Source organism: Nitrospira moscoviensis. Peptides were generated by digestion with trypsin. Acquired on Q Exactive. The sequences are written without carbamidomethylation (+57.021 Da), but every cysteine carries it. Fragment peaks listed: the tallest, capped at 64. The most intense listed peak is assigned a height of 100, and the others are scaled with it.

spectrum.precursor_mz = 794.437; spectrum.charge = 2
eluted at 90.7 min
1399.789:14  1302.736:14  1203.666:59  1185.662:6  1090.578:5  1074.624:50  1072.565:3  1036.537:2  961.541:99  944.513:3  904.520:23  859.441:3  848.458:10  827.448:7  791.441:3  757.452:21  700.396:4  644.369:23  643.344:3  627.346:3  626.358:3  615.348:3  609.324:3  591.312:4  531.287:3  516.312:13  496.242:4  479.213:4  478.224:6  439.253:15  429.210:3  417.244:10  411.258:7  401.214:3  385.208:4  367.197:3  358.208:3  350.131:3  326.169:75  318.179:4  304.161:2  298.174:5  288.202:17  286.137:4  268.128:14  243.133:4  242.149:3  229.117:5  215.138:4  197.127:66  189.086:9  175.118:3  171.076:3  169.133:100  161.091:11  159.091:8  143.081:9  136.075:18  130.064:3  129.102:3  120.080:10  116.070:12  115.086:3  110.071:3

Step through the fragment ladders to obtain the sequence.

The uncharged mass of the precursor at m/z 794.437 (2+) is 1586.859 Da.

Beginning at water plus a proton (19.018), read the y ions from the C-terminus:
y2 288.202: +269.184 = a mass that would fit L/I + R
y3 417.244: +129.042 = E
y4 516.312: +99.068 = V
y5 644.369: +128.057 = Q
y6 757.452: +113.083 = L/I
y7 904.520: +147.068 = F
y8 961.541: +57.021 = G
y9 1074.624: +113.083 = L/I
y10 1203.666: +129.042 = E
y11 1302.736: +99.070 = V
y12 1399.789: +97.053 = P
Between the last y ion and the whole peptide (MH+): 188.08 = a mass that would fit G + M, or S + T

b series, read from the N-terminus, starting from a proton (1.007):
b2 189.086: +188.079 = a mass that would fit G + M, or S + T
b3 286.137: +97.051 = P
b4 385.208: +99.071 = V
b? 1072.565: +687.357 = unidentified residues

These steps get as far as (188.079 Da)PVELGFLQVE(269.184 Da), leaving the gaps open. Each L may be isoleucine.

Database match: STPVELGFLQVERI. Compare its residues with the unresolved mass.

188.079 = ST (calculated 188.080)
269.184 = RI (calculated 269.185)
Its calculated mass is 1586.867 Da, and the precursor gives 1586.859.

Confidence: 0.99
Assignments: 120.080 is F immonium | 161.091 is a2+ | 169.133 is internal PV-CO | 171.076 is b2-H2O+ | 189.086 is b2+ | 197.127 is internal PV | 215.138 is internal EL-CO | 229.117 is internal VE | 242.149 is internal LQ | 243.133 is internal EL | 268.128 is b3-H2O+ | 286.137 is b3+ | 288.202 is y2+ | 298.174 is internal TPV | 318.179 is internal LGF | 326.169 is internal PVE | 367.197 is b4-H2O+ | 385.208 is b4+ | 417.244 is y3+ | 439.253 is internal PVEL | 496.242 is b5-H2O+ | 516.312 is y4+ | 609.324 is b6-H2O+ | 626.358 is y5-H2O+ | 643.344 is internal PVELGF | 644.369 is y5+ | 700.396 is y12++ | 757.452 is y6+ | 904.520 is y7+ | 961.541 is y8+ | 1072.565 is b10+ | 1074.624 is y9+ | 1185.662 is y10-H2O+ | 1203.666 is y10+ | 1302.736 is y11+ | 1399.789 is y12+